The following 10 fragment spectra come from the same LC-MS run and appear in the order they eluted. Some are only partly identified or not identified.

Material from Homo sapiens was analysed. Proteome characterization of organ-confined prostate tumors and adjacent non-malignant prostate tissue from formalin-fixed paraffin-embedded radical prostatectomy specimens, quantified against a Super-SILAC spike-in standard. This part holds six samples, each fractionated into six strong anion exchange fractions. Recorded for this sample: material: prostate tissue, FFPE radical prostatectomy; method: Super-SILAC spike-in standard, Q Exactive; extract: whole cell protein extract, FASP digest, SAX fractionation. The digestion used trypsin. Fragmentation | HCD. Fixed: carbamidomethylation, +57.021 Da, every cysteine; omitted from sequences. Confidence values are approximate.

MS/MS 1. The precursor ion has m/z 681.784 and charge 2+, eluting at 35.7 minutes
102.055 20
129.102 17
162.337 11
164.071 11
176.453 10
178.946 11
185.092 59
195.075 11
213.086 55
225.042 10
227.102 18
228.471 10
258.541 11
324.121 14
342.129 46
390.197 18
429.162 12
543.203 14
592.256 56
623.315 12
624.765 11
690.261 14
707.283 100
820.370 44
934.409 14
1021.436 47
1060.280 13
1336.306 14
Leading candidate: DPESNIN[+0.9840]SDNEK [99%]
Monoisotopic mass: 1361.5583 Da; Matched intensity: 82%; From protein: ATP-dependent DNA/RNA helicase DHX36 (DHX36, Q9H2U1); Residues: 818-829
Annotated peaks: {"y6": 707.283, "a2": 185.092, "y5": 592.256, "b2": 213.086, "y9": 1021.436, "b3": 342.129, "y7": 820.370, "immonium E": 102.055, "PE internal": 227.102, "y3": 390.197, "y1-H2O": 129.102, "b3-H2O": 324.121, "y8": 934.409, "y6-NH3": 690.261, "b5": 543.203, "b4": 429.162, "b2-H2O": 195.075}

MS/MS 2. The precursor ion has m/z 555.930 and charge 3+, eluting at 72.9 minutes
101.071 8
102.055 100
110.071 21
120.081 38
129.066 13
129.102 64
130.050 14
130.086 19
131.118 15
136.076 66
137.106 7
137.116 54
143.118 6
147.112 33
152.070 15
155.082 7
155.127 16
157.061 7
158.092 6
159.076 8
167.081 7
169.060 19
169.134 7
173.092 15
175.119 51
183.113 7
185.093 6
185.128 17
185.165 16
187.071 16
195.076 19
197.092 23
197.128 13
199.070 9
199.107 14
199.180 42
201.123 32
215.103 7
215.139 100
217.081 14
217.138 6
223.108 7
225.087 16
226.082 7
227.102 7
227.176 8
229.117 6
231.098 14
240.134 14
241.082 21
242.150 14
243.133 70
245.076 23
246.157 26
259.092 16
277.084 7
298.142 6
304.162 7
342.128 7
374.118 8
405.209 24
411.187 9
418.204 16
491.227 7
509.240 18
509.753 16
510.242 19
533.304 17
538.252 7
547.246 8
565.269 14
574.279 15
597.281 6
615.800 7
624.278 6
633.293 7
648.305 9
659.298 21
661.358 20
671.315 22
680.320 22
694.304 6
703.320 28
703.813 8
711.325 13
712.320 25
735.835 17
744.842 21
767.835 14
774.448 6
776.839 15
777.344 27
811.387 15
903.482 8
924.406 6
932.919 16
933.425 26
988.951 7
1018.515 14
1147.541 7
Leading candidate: IEEM[+15.9949]EDELQKTER [90%]
Monoisotopic mass: 1664.7563 Da; Matched intensity: 36%; From protein: Transport and Golgi organization protein 1 homolog (MIA3, Q5JRA6); Residues: 1573-1585
Annotated peaks: {"a2": 215.139, "immonium E": 102.055, "b2": 243.133, "y1": 175.119, "y11-H2O++": 703.320, "y12++ M+1": 777.344, "y11++": 712.320, "y3": 405.209, "y11-CH4SO++": 680.320, "y12-CH4SO++": 744.842, "y5": 661.358, "y4": 533.304, "y8++": 509.753, "y9++": 574.279, "y12++": 776.839, "y9-H2O++": 565.269, "y12-H2O++": 767.835, "y8": 1018.515, "y11-NH3++": 703.813, "immonium Q": 101.071, "y7": 903.482, "EDE internal": 374.118, "y9": 1147.541, "y2": 304.162, "y1-NH3": 158.092, "y6": 774.448}

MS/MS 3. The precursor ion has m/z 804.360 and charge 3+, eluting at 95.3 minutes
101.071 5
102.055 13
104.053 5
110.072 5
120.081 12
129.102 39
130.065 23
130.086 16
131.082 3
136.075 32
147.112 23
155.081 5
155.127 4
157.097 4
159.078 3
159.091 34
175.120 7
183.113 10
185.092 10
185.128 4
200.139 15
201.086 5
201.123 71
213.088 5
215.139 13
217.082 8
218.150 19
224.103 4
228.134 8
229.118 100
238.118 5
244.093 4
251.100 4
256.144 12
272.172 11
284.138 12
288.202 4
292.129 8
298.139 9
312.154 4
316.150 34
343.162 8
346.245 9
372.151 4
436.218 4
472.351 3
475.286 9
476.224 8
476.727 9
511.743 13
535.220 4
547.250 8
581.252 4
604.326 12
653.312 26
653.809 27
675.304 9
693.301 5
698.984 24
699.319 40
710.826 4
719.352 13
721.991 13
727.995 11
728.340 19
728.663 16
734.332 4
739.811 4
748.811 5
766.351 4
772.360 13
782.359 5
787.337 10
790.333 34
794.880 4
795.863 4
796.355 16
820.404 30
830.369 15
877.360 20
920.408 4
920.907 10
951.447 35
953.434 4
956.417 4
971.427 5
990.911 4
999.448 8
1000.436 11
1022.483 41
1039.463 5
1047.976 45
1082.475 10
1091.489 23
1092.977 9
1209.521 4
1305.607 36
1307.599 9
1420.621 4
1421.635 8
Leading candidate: VESPGTYQQDPWAMTDEEKAK via the M+1 peak [85%]
Monoisotopic mass: 2409.0795 Da; Matched intensity: 74%; From protein: AH receptor-interacting protein (AIP, O00170); Residues: 157-177
Annotated peaks: {"b2": 229.118, "a2": 201.123, "y18++": 1047.976, "y9": 1022.483, "y18+++ M+1": 699.319, "y1-H2O": 129.102, "y11": 1305.607, "y8": 951.447, "b3": 316.150, "immonium W": 159.091, "immonium Y": 136.075, "y7": 820.404, "y11++ M+1": 653.809, "y11++": 653.312, "y18+++": 698.984, "y1": 147.112, "y19++": 1091.489, "y2": 218.150, "y1-NH3": 130.086, "y2-H2O": 200.139, "y14-NH3++": 830.369, "immonium E": 102.055, "y6": 719.352, "y9++": 511.743, "PW-CO internal": 256.144, "y5": 604.326, "PW internal": 284.138, "y19+++": 727.995, "SP internal": 185.092, "y19-H2O++": 1082.475, "y15++ M+1": 920.907, "y8++ M+1": 476.727, "y4": 475.286, "PGTYQQ internal": 675.304, "b3-H2O": 298.139, "y3": 346.245, "YQ internal": 292.129, "PGTYQ internal": 547.250, "y12 M+1": 1421.635, "y8++": 476.224, "ES internal": 217.082, "SPGT internal": 343.162, "y17++": 999.448, "immonium M": 104.053, "immonium Q": 101.071, "DP internal": 213.088, "y18-NH3++": 1039.463, "PG internal": 155.081, "y12++": 710.826, "y13-NH3++": 766.351, "y12": 1420.621, "SP-CO internal": 157.097, "QD internal": 244.093, "QQD internal": 372.151, "b7": 734.332, "y15++": 920.408, "GT-CO internal": 131.082, "GT internal": 159.078}

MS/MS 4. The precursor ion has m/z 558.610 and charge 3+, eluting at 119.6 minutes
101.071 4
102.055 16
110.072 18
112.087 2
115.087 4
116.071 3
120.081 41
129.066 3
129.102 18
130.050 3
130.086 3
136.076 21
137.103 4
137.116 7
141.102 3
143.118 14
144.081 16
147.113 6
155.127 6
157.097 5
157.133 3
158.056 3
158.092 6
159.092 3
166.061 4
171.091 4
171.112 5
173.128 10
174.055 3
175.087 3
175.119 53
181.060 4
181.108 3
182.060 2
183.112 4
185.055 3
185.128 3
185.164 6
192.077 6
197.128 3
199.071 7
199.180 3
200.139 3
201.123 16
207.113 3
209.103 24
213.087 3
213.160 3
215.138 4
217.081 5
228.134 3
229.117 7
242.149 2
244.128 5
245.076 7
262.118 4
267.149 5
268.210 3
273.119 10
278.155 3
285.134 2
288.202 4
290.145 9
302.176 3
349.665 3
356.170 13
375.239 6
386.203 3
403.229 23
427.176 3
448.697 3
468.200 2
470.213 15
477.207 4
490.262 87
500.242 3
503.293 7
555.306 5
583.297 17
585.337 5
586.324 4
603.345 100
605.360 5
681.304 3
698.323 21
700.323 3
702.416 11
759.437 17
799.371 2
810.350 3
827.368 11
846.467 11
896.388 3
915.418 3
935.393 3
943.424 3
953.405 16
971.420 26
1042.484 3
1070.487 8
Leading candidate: AHFNLDESGVLSLDR via the M+1 peak [90%]
Monoisotopic mass: 1671.8216 Da; Matched intensity: 76%; From protein: Hypoxia up-regulated protein 1 (HYOU1, Q9Y4L1); Residues: 541-555
Annotated peaks: {"y5": 603.345, "y4": 490.262, "y1": 175.119, "immonium F": 120.081, "b9": 971.420, "b2": 209.103, "y3": 403.229, "b6": 698.323, "immonium H": 110.072, "GV-CO internal": 129.102, "b5": 583.297, "y7": 759.437, "b9-H2O": 953.405, "immonium E": 102.055, "LS internal": 201.123, "b4": 470.213, "b3": 356.170, "y8": 846.467, "y6": 702.416, "b7": 827.368, "LS-CO internal": 173.128, "y2-NH3": 273.119, "y2": 290.145, "b10": 1070.487, "DE internal": 245.076, "ES-H2O internal": 199.071, "LD internal": 229.117, "y1-NH3": 158.092, "VL-CO internal": 185.164, "a5": 555.306, "GV internal": 157.097, "y5-H2O": 585.337, "ES internal": 217.081, "SGV internal": 244.128, "LS-H2O internal": 183.112, "b9-H2O++": 477.207, "FN internal": 262.118, "y5++": 302.176, "y3-NH3": 386.203, "b6-NH3": 681.304, "b8-H2O++": 448.697, "NL-CO internal": 200.139, "b6++": 349.665, "VL internal": 213.160, "a2": 181.108, "a9": 943.424, "b8-H2O": 896.388, "NL internal": 228.134, "a7": 799.371, "HF internal": 285.134, "immonium R-NH3": 112.087}

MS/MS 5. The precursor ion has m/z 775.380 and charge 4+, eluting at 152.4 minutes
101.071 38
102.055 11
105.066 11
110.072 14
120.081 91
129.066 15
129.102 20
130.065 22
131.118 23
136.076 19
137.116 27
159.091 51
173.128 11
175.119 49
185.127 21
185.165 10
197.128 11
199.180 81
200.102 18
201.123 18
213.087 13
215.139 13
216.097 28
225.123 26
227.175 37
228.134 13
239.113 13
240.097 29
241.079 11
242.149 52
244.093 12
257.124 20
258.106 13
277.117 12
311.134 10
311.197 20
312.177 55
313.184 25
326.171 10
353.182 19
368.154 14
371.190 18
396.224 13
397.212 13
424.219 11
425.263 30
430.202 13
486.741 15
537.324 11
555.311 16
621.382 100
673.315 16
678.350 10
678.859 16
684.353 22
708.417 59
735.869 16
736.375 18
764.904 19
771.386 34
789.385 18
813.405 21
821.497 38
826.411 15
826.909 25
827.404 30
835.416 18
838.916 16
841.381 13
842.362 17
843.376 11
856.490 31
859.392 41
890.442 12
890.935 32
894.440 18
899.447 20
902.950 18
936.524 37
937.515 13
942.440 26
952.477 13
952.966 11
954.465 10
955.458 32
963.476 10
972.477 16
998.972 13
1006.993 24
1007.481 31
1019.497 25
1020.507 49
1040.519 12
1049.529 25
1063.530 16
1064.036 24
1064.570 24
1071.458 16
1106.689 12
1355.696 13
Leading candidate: LQETSNWLLSQQQADGSFQDLSPVIHR via the M+1 peak [80%] / LQETSNWLLSQ[+0.9840]QQADGSFQDLSPVIHR [5%]
From protein: Complement C4-B (C4B, P0C0L5); Residues: 1100-1126
Annotated peaks for the leading candidate: {"y5": 621.382, "immonium F": 120.081, "LL-CO internal": 199.180, "y6": 708.417, "y2": 312.177, "b2": 242.149, "immonium W": 159.091, "y1": 175.119, "b7": 859.392, "y7": 821.497, "immonium Q": 101.071, "LL internal": 227.175, "y8": 936.524, "y14++": 771.386, "b8-NH3": 955.458, "y16-NH3++": 890.935, "y3": 425.263, "y15-NH3++ M+1": 827.404, "QE-H2O internal": 240.097, "SQ internal": 216.097, "b2-NH3": 225.123, "y15-NH3++": 826.909, "y19++ M+1": 1064.036, "y18++": 1006.993, "y16++": 899.447, "QQ internal": 257.124, "y5++": 311.197, "b3-H2O": 353.182, "b3": 371.190, "QA internal": 200.102, "LS internal": 201.123, "y15++": 835.416, "y13++ M+1": 736.375, "b7-NH3": 842.362, "y13++": 735.869, "y19++": 1063.530, "b8": 972.477, "b6": 673.315, "y15-H2O++": 826.411, "immonium H": 110.072, "QE internal": 258.106, "b7-H2O": 841.381, "y12": 1355.696, "QD internal": 244.093, "y16-H2O++": 890.442, "immonium E": 102.055, "PV internal": 197.128, "LS-CO internal": 173.128, "y17++": 963.476, "b8-H2O": 954.465, "y12++": 678.350}

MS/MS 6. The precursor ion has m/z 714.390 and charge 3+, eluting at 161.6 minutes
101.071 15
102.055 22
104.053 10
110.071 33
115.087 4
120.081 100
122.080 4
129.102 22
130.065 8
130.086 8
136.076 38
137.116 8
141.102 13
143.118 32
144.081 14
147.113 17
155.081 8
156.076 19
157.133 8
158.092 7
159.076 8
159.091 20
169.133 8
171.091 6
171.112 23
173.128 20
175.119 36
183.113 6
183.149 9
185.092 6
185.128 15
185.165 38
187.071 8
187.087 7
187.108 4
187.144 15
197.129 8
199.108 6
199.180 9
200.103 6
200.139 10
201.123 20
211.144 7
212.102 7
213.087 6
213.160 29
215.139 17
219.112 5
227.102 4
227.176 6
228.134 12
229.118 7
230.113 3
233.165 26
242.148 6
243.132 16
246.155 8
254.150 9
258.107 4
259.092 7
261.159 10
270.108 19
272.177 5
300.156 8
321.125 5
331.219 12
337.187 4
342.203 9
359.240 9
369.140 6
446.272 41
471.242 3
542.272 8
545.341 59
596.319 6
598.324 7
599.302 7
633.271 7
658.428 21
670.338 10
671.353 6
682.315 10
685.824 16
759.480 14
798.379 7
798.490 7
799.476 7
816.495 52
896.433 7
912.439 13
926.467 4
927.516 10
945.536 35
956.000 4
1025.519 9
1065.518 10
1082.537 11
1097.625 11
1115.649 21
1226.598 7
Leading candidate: VLEEQAQNLGLEGTLVSLAR via the M+1 peak [90%]
Monoisotopic mass: 2139.1535 Da; Matched intensity: 38%; From protein: Protein mono-ADP-ribosyltransferase PARP10 (PARP10, Q53GL7); Residues: 149-168
Annotated peaks: {"y5": 545.341, "y8": 816.495, "y4": 446.272, "a2": 185.165, "y1": 175.119, "y9": 945.536, "b2": 213.160, "immonium E": 102.055, "y11": 1115.649, "y6": 658.428, "immonium Q": 101.071, "y7": 759.480, "b8": 912.439, "y11-H2O": 1097.625, "b10": 1082.537, "b10-NH3": 1065.518, "y9-H2O": 927.516, "b6": 670.338, "b3": 342.203, "b9": 1025.519, "y3": 359.240, "y2": 246.155, "GLE internal": 300.156, "y8-H2O": 798.490, "b5": 599.302, "y8-NH3": 799.476, "y1-NH3": 158.092, "y18-NH3++": 956.000, "b4": 471.242}

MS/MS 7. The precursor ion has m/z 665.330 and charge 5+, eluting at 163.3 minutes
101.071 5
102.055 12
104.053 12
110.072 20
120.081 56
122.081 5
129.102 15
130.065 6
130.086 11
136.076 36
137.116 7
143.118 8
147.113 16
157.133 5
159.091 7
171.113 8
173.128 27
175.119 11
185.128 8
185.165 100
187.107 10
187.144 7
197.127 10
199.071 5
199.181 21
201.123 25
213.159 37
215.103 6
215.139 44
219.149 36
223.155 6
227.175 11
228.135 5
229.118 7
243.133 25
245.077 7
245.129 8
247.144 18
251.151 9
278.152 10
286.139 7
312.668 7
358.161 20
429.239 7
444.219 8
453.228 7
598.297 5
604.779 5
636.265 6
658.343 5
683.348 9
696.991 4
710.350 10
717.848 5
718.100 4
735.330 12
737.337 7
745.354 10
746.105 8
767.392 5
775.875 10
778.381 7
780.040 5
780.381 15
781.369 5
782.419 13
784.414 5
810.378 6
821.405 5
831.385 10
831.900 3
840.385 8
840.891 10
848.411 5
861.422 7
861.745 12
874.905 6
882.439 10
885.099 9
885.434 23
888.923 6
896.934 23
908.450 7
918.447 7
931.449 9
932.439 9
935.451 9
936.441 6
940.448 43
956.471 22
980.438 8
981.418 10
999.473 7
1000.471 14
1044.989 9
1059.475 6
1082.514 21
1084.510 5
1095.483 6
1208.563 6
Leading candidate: VILEDVAMLHIKPDQ[+0.9840]FTYTSDHFETIMK [45%] / VILEDVAMLHIKPDQFTYTSDHFETIMK via the M+1 peak [45%]
From protein: Bifunctional glutamate/proline--tRNA ligase (EPRS1, P07814); Residues: 251-278
Annotated peaks for the leading candidate: {"a2": 185.165, "immonium F": 120.081, "b2": 213.159, "immonium Y": 136.076, "y22+++": 885.434, "LED internal": 358.161, "immonium H": 110.072, "y1": 147.113, "y1-H2O": 129.102, "y19+++": 780.381, "immonium E": 102.055, "y21+++": 861.745, "immonium M": 104.053, "y1-NH3": 130.086, "y2": 278.152, "y17++": 1044.989, "y7-H2O++": 444.219, "DVA internal": 286.139, "y23+++": 918.447, "y7++": 453.228, "y14++": 874.905, "y10": 1208.563, "y13++": 810.378, "y10++": 604.779, "y17+++": 696.991}

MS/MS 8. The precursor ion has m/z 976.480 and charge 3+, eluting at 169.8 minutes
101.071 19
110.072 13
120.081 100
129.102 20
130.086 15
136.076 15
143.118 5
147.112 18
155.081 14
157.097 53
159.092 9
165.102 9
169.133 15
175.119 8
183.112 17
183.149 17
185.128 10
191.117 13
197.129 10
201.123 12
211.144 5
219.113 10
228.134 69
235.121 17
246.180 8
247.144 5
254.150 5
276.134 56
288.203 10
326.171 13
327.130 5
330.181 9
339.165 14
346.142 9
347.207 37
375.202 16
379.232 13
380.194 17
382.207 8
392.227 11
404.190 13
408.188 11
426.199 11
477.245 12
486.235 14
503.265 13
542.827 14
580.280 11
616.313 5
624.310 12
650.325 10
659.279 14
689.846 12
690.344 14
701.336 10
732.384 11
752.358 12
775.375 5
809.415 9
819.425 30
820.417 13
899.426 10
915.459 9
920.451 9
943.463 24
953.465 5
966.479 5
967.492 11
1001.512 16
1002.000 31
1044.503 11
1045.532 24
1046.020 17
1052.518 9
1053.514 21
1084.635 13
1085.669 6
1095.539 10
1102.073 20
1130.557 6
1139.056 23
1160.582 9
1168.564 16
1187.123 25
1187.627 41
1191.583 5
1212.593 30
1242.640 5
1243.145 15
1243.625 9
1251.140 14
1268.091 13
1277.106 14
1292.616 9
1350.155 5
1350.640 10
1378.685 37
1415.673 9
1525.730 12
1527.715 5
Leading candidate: VGAFQFSSTPHLEFPLDSFSTQQEVK via the M+1 peak [90%]
Monoisotopic mass: 2925.4185 Da; Matched intensity: 52%; From protein: von Willebrand factor A domain-containing protein 2 (VWA2, Q5GFL6); Residues: 90-115
Annotated peaks: {"immonium F": 120.081, "b3": 228.134, "GAF internal": 276.134, "b2": 157.097, "a4": 347.207, "y12": 1378.685, "b22++": 1212.593, "y7": 819.425, "y20++": 1139.056, "y9": 1053.514, "a2": 129.102, "immonium Q": 101.071, "y1": 147.112, "HLE internal": 380.194, "y17++": 1001.512, "b4": 375.202, "y10": 1168.564, "y1-NH3": 130.086, "y12++ M+1": 690.344, "b5-NH3": 486.235, "immonium H": 110.072, "b23-NH3++": 1268.091, "b5": 503.265, "GAFQ internal": 404.190, "PLD internal": 326.171, "y13": 1525.730, "y12++": 689.846, "PHLEF internal": 624.310, "PHLE internal": 477.245, "y6": 732.384, "b11++": 580.280, "y19++": 1095.539, "b6": 650.325, "b13++": 701.336, "y2": 246.180, "y20-NH3++": 1130.557, "y8": 966.479, "y23++": 1350.155}

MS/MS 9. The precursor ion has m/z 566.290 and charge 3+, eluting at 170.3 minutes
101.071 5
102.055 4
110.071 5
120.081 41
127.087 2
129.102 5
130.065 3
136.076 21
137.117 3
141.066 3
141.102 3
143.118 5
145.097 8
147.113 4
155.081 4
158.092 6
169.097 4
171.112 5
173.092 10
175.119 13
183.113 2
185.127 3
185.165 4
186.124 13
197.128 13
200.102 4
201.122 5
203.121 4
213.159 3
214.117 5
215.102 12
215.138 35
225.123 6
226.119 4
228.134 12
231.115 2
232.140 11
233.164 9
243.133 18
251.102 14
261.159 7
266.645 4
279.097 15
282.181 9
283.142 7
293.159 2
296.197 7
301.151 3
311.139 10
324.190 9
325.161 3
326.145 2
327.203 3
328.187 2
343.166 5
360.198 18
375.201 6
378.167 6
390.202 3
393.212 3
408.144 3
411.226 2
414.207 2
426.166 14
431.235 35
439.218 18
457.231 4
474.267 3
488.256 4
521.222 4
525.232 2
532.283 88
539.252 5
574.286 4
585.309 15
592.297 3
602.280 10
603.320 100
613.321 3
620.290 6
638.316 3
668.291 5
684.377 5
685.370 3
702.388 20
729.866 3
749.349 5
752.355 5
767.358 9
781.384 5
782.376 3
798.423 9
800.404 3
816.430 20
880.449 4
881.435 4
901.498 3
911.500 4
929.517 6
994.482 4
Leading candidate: ELVDYFLNVATAQGR via the M+1 peak [90%]
Monoisotopic mass: 1694.8628 Da; Matched intensity: 83%; From protein: Lysosomal alpha-mannosidase (MAN2B1, O00754); Residues: 291-305
Annotated peaks: {"y6": 603.320, "y5": 532.283, "immonium F": 120.081, "a2": 215.138, "y4": 431.235, "immonium Y": 136.076, "y8": 816.430, "y7": 702.388, "b2": 243.133, "b4-H2O": 439.218, "y3": 360.198, "y6-H2O": 585.309, "DY internal": 279.097, "DYF internal": 426.166, "DY-CO internal": 251.102, "NV-CO internal": 186.124, "y1": 175.119, "VD internal": 215.102, "LN internal": 228.134, "y2": 232.140, "YF internal": 311.139, "AT internal": 173.092, "b5-H2O": 602.280, "b6": 767.358, "FL-CO internal": 233.164, "b3-H2O": 324.190, "y8-H2O": 798.423, "AT-CO internal": 145.097, "YF-CO internal": 283.142, "FL internal": 261.159, "VDY internal": 378.167, "FLN internal": 375.201, "y9": 929.517, "b2-H2O": 225.123, "y1-NH3": 158.092, "b5": 620.290, "VA-CO internal": 143.118, "y7-H2O": 684.377, "NV internal": 214.117, "immonium Q": 101.071, "b6-H2O": 749.349, "DYFL internal": 539.252, "VA internal": 171.112, "a1": 102.055, "AT-H2O internal": 155.081, "b8": 994.482, "AQ internal": 200.102, "y5++": 266.645, "b4": 457.231, "b7": 880.449, "y9-H2O": 911.500, "LV-CO internal": 185.165, "TAQ internal": 301.151, "LNV internal": 327.203, "LV internal": 213.159, "FLNV internal": 474.267, "a5": 592.297, "VDYF internal": 525.232, "LVD internal": 328.187, "y4-NH3": 414.207, "y6-H2O++": 293.159}

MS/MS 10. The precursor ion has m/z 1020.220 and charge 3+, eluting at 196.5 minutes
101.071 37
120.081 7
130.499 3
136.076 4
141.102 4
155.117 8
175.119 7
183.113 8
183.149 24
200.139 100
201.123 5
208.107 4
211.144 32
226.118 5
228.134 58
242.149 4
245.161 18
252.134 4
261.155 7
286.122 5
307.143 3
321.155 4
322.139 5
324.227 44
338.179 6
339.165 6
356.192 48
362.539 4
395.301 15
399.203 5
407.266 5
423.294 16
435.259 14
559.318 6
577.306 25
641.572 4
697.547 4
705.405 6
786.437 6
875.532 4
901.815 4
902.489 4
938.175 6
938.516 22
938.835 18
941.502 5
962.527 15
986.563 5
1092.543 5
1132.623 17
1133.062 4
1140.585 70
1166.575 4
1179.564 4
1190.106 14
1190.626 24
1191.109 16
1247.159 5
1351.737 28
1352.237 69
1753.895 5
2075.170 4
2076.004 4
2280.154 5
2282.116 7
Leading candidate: NIQPIIVPGMLEYESLQGISGLKPTGFR via the M+1 peak [90%]
Monoisotopic mass: 3056.6369 Da; Matched intensity: 71%; From protein: Unconventional myosin-Vc (MYO5C, Q9NQX4); Residues: 1507-1534
Annotated peaks: {"a2": 200.139, "y21++": 1140.585, "y25++ M+1": 1352.237, "b2": 228.134, "b3": 356.192, "PII internal": 324.227, "immonium Q": 101.071, "PI internal": 211.144, "y25++": 1351.737, "y5": 577.306, "PI-CO internal": 183.149, "PIIV internal": 423.294, "y9": 962.527, "y22++": 1190.106, "SL-H2O internal": 183.113, "immonium F": 120.081, "y1": 175.119, "y6": 705.405, "b3-NH3": 339.165, "b3-H2O": 338.179, "y15-H2O++": 786.437, "PGML internal": 399.203, "y21": 2280.154, "SL internal": 201.123, "QP internal": 226.118, "y17++": 941.502, "PGM internal": 286.122, "immonium Y": 136.076, "IQ internal": 242.149, "b8": 875.532}